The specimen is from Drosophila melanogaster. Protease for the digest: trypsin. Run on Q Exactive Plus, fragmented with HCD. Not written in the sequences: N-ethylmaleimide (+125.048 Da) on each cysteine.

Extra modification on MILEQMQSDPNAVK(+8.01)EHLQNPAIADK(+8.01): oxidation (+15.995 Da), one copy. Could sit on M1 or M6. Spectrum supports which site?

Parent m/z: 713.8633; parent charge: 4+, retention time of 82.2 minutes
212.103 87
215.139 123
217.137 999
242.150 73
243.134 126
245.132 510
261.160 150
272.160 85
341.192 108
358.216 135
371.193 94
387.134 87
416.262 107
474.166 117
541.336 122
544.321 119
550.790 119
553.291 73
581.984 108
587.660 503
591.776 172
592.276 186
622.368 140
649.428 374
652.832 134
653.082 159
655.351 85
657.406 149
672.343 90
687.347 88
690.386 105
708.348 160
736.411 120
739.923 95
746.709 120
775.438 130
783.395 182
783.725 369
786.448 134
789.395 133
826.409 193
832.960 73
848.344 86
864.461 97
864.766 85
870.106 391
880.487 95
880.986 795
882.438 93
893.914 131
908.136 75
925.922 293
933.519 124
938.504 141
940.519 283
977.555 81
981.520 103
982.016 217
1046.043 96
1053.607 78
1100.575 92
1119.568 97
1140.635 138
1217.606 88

Modification site M6, peptide MILEQM(+15.99)QSDPNAVK(+8.01)EHLQNPAIADK(+8.01). Agreement with b2 at 245.132, b3 at 358.216 and y23 3+ at 870.106 is found for M6 but not for M1.

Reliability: 0.99
Peak labels:
m/z 341.19: y3
m/z 622.37: y6
m/z 736.41: y7
m/z 864.46: y8
m/z 977.56: y9
m/z 690.39: y12 2+
m/z 739.92: y13 2+
m/z 775.44: y14 2+
m/z 880.99: y16 2+
m/z 587.66: y16 3+
m/z 938.50: y17 2+
m/z 982.02: y18 2+
m/z 1046.04: y19 2+
m/z 1119.57: y20 2+
m/z 746.71: y20 3+
m/z 789.40: y21 3+
m/z 870.11: y23 3+
m/z 652.83: y23 4+
m/z 245.13: b2
m/z 358.22: b3
m/z 826.41: b7-CH4SO
m/z 217.14: a2
m/z 212.10: PN internal
m/z 215.14: LE-CO internal
m/z 242.15: LQ internal
m/z 243.13: LE internal
m/z 371.19: LEQ internal
m/z 653.08: y23 4+ isotope